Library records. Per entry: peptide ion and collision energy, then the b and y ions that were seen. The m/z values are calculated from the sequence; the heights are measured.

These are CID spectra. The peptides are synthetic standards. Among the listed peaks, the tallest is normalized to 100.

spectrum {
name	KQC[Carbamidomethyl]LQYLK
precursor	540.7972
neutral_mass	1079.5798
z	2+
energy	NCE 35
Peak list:
257.1608 -- 6 [b2] / 260.1969 -- 18 [y2] / 411.2024 -- 15 [b6^2+] / 412.7204 -- 6 [y6^2+] / 417.1915 -- 9 [b3] / 423.2602 -- 27 [y3]
467.7444 -- 48 [b7^2+] / 476.7497 -- 18 [y7^2+] / 530.2755 -- 21 [b4] / 551.3188 -- 12 [y4] / 658.3341 -- 24 [b5] / 664.4028 -- 18 [y5]
821.3975 -- 39 [b6] / 824.4335 -- 67 [y6] / 934.4815 -- 73 [b7] / 952.4921 -- 100 [y7]
}

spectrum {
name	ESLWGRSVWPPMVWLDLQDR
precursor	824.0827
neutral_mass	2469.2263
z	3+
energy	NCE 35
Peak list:
418.2045 -- 2 [y3] / 473.2431 -- 1 [y7^2+] / 522.7773 -- 1 [y8^2+] / 531.2885 -- 5 [y4] / 551.2775 -- 9 [b9^2+] / 599.8038 -- 14 [b10^2+]
636.8239 -- 2 [y10^2+] / 646.3155 -- 20 [y5] / 648.3302 -- 2 [b11^2+] / 685.3503 -- 100 [y11^2+] / 713.8505 -- 12 [b12^2+] / 729.3679 -- 1 [b6]
759.3995 -- 15 [y6] / 763.3846 -- 29 [b13^2+] / 778.3900 -- 20 [y12^2+] / 856.4243 -- 14 [b14^2+] / 912.9664 -- 16 [b15^2+] / 915.4683 -- 12 [b8]
945.4789 -- 24 [y7] / 970.4798 -- 5 [b16^2+] / 978.0015 -- 11 [y16^2+] / 1027.0219 -- 5 [b17^2+] / 1044.5472 -- 9 [y8] / 1071.0411 -- 11 [y17^2+]
1091.0511 -- 5 [b18^2+] / 1101.5476 -- 67 [b9] / 1127.5831 -- 2 [y18^2+] / 1175.5878 -- 1 [y9] / 1272.6405 -- 12 [y10] / 1369.6932 -- 10 [y11]
1525.7621 -- 1 [b13]
}

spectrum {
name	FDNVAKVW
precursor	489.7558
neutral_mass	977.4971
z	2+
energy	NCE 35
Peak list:
205.0972 -- 34 [y1] / 263.1026 -- 27 [b2] / 301.6867 -- 1 [y5^2+] / 304.1656 -- 21 [y2] / 358.7081 -- 7 [y6^2+] / 377.1456 -- 22 [b3]
387.7109 -- 3 [b7^2+] / 416.2216 -- 2 [y7^2+] / 432.2605 -- 19 [y3] / 476.2140 -- 49 [b4] / 503.2976 -- 100 [y4] / 547.2511 -- 12 [b5]
602.3661 -- 20 [y5] / 675.3461 -- 9 [b6] / 716.4090 -- 48 [y6] / 774.4145 -- 59 [b7] / 831.4359 -- 6 [y7]
}

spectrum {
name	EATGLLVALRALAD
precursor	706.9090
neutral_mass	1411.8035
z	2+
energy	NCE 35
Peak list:
318.1660 -- 13 [y3] / 359.1561 -- 2 [b4] / 389.2031 -- 2 [y4] / 471.2926 -- 1 [y9^2+] / 472.2402 -- 5 [b5] / 512.8111 -- 2 [b10^2+]
527.8346 -- 5 [y10^2+] / 545.3042 -- 6 [y5] / 548.3297 -- 21 [b11^2+] / 556.3453 -- 3 [y11^2+] / 585.3243 -- 15 [b6] / 604.8717 -- 38 [b12^2+]
606.8691 -- 5 [y12^2+] / 640.3903 -- 100 [b13^2+] / 642.3877 -- 11 [y13^2+] / 658.3882 -- 19 [y6] / 684.3926 -- 20 [b7] / 729.4254 -- 5 [y7]
755.4298 -- 14 [b8] / 828.4938 -- 6 [y8] / 868.5139 -- 15 [b9] / 941.5778 -- 12 [y9] / 1024.6150 -- 15 [b10] / 1054.6619 -- 2 [y10]
1095.6521 -- 71 [b11] / 1111.6833 -- 1 [y11] / 1208.7361 -- 63 [b12] / 1279.7732 -- 6 [b13]
}

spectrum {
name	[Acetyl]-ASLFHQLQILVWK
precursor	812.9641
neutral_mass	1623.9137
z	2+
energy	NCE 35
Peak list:
314.1711 -- 26 [b3] / 333.1921 -- 60 [y2] / 420.2242 -- 3 [b7^2+] / 432.2605 -- 35 [y3] / 450.2893 -- 4 [y7^2+] / 461.2395 -- 12 [b4]
484.2534 -- 11 [b8^2+] / 514.3186 -- 24 [y8^2+] / 540.7955 -- 38 [b9^2+] / 545.3446 -- 36 [y4] / 582.8480 -- 75 [y9^2+] / 597.3375 -- 16 [b10^2+]
598.2984 -- 36 [b5] / 646.8717 -- 15 [b11^2+] / 656.3823 -- 54 [y10^2+] / 658.4286 -- 26 [y5] / 712.9243 -- 46 [y11^2+] / 726.3569 -- 71 [b6]
739.9114 -- 28 [b12^2+] / 756.4403 -- 85 [y12^2+] / 786.4872 -- 56 [y6] / 839.4410 -- 34 [b7] / 899.5713 -- 59 [y7] / 967.4996 -- 66 [b8]
1027.6299 -- 85 [y8] / 1080.5836 -- 94 [b9] / 1164.6888 -- 86 [y9] / 1193.6677 -- 88 [b10] / 1292.7361 -- 100 [b11] / 1311.7572 -- 21 [y10]
1424.8413 -- 5 [y11] / 1478.8154 -- 8 [b12]
}

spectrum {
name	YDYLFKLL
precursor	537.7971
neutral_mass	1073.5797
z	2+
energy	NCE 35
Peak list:
245.1860 -- 22 [y2] / 260.6783 -- 2 [y4^2+] / 279.0975 -- 48 [b2] / 373.2809 -- 32 [y3] / 398.7520 -- 11 [y6^2+] / 415.7078 -- 5 [b6^2+]
442.1609 -- 47 [b3] / 472.2498 -- 44 [b7^2+] / 520.3494 -- 100 [y4] / 555.2449 -- 23 [b4] / 633.4334 -- 48 [y5] / 702.3134 -- 32 [b5]
796.4968 -- 85 [y6] / 830.4083 -- 27 [b6] / 911.5237 -- 8 [y7] / 943.4924 -- 58 [b7]
}

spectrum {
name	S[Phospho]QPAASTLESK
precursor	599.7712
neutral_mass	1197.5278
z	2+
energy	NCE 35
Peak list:
234.1448 -- 6 [y2] / 296.0642 -- 21 [b2] / 363.1874 -- 5 [y3] / 368.1978 -- 1 [y7^2+] / 393.1170 -- 2 [b3] / 452.2427 -- 46 [y9^2+]
464.1541 -- 6 [b4] / 476.2715 -- 11 [y4] / 535.1912 -- 16 [b5] / 577.3192 -- 14 [y5] / 622.2232 -- 1 [b6] / 664.3512 -- 29 [y6]
735.3883 -- 12 [y7] / 806.4254 -- 7 [y8] / 836.3550 -- 1 [b8] / 903.4782 -- 100 [y9] / 965.3976 -- 3 [b9] / 1052.4296 -- 3 [b10]
}

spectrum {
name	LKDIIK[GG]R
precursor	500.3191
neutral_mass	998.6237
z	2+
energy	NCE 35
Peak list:
175.1190 -- 10 [y1] / 242.1863 -- 17 [b2] / 322.2161 -- 2 [y4^2+] / 357.2133 -- 11 [b3] / 379.7296 -- 7 [y5^2+] / 413.2633 -- 7 [b6^2+]
417.2568 -- 16 [y2] / 443.7771 -- 77 [y6^2+] / 470.2973 -- 18 [b4] / 530.3409 -- 27 [y3] / 583.3813 -- 10 [b5] / 643.4250 -- 23 [y4]
758.4519 -- 100 [y5] / 825.5193 -- 9 [b6] / 886.5469 -- 5 [y6]
}

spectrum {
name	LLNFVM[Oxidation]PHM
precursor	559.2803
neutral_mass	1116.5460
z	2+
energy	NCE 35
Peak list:
227.1754 -- 27 [b2] / 287.1172 -- 7 [y2] / 315.6405 -- 3 [y5^2+] / 341.2183 -- 17 [b3] / 384.1700 -- 41 [y3] / 389.1747 -- 1 [y6^2+]
446.1962 -- 39 [y7^2+] / 484.7548 -- 12 [b8^2+] / 488.2867 -- 27 [b4] / 502.7383 -- 9 [y8^2+] / 531.2054 -- 88 [y4] / 587.3552 -- 19 [b5]
630.2738 -- 68 [y5] / 734.3906 -- 25 [b6] / 777.3422 -- 31 [y6] / 891.3851 -- 100 [y7] / 968.5023 -- 3 [b8]
}

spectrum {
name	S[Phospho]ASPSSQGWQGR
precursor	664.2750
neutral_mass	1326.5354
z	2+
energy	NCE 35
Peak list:
232.1404 -- 5 [y2] / 239.0428 -- 3 [b2] / 326.0748 -- 8 [b3] / 360.1990 -- 7 [y3] / 501.7412 -- 100 [y9^2+] / 510.1596 -- 2 [b5]
545.2573 -- 21 [y10^2+] / 546.2783 -- 10 [y4] / 580.7758 -- 1 [y11^2+] / 597.1916 -- 5 [b6] / 603.2997 -- 11 [y5] / 725.2502 -- 2 [b7]
731.3583 -- 6 [y6] / 818.3904 -- 5 [y7] / 905.4224 -- 1 [y8] / 968.3510 -- 2 [b9] / 1002.4752 -- 34 [y9] / 1096.4095 -- 3 [b10]
}